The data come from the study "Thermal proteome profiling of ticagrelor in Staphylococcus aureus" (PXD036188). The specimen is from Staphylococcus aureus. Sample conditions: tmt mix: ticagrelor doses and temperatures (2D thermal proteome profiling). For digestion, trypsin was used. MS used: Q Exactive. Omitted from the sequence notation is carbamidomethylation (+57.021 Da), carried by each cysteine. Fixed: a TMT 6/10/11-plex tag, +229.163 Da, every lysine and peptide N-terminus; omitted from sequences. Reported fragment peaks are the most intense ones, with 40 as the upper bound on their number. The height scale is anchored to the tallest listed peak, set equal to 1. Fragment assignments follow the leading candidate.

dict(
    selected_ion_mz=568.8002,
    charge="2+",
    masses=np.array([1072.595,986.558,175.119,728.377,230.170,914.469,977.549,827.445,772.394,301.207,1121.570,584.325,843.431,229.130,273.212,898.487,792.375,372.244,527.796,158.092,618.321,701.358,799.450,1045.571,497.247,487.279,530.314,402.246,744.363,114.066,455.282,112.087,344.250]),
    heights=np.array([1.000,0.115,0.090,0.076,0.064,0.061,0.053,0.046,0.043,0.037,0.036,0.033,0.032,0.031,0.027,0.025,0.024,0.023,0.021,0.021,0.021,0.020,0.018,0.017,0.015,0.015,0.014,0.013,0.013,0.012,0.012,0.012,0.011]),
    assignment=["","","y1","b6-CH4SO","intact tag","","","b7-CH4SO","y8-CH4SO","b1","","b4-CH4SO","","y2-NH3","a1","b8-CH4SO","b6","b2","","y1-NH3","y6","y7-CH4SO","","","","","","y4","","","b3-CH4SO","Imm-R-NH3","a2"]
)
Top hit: AAM(ox)ESGVAR
Match confidence: fairly high, 90%
Lower-ranked matches: n/a
Modified residues: oxidation on M3
Formula: C43[13C]4H82N13[15N]O16S
Precursor mass error: -0.0 ppm
Intensity explained: 31%
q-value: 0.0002
Order taken from the database: E4-S5, V7-A8